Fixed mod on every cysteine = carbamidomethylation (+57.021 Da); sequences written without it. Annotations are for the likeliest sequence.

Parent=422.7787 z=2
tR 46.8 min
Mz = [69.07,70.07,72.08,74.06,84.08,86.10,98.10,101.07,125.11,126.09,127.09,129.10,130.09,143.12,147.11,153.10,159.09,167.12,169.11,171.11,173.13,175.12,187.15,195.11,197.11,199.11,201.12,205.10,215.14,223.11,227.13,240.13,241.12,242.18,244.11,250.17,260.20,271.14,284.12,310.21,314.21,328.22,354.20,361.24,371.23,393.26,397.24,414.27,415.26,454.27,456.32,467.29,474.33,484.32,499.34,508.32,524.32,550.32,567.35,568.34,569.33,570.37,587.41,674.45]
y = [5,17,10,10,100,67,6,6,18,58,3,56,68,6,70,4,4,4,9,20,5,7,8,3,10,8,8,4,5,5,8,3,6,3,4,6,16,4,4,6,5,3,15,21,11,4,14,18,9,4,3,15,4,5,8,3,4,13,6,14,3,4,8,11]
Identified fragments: 147.11: y(1), 260.20: y(2), 361.24: y(3), 474.33: y(4), 587.41: y(5), 171.11: b(1), 371.23: b(3), 484.32: b(4), 129.10: y(1)-H2O, 130.09: y(1)-NH3, 242.18: y(2)-H2O, 456.32: y(4)-H2O, 240.13: b(2)-H2O, 241.12: b(2)-NH3, 354.20: b(3)-NH3, 467.29: b(4)-NH3, 567.35: b(5)-H2O, 568.34: b(5)-NH3, 143.12: a(1), 414.27: precursor-NH3²⁺, 173.13: internal-SL-CO, 187.15: internal-IT-CO, 201.12: internal-SL, 215.14: internal-IT, 314.21: internal-SLI, 328.22: internal-LIT, 74.06: imm(T), 84.08: imm(K-NH3), 86.10: imm(L/I)
Rank 1: (ac)-KSLITIK
Posterior probability: 90%
Not ruled out: none close
Monoisotopic mass: 843.5430 Da; Backbone bonds with an ion: 6 of 6; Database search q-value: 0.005; Protein match: Large ribosomal subunit protein uL3 (rplC, Q97SV5); Order not fixed by the main ion series: none

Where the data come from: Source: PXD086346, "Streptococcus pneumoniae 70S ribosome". In terms of species, the sample is from Streptococcus pneumoniae TIGR4. Proteins were digested with trypsin. The mass spectrometer used for acquisition was Q Exactive HF.